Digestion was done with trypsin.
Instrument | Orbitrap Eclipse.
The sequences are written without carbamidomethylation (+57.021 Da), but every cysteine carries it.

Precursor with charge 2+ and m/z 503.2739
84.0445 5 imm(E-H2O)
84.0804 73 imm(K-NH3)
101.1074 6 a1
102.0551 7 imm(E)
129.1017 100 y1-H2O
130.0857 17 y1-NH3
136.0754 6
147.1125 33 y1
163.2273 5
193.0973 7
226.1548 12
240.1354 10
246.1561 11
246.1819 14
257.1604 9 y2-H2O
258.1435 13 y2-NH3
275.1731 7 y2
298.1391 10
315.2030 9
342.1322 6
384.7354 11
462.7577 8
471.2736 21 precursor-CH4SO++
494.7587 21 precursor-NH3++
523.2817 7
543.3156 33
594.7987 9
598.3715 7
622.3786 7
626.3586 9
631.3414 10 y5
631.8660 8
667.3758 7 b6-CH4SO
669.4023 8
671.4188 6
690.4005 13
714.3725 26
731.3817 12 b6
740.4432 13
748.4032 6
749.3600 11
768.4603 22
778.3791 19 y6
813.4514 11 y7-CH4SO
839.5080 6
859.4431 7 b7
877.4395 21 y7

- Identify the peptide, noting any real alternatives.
  KVM(+15.99)LNEQK - 0.99
Apparently also in the isolation window: KKAQAAAAPKPAEVK/3 at m/z 503.30, with y2 = 246.1819 | y5 = 543.3156 | b6 = 598.3715 | b7 = 669.4023 | b8 = 740.4432 | y7 = 768.4603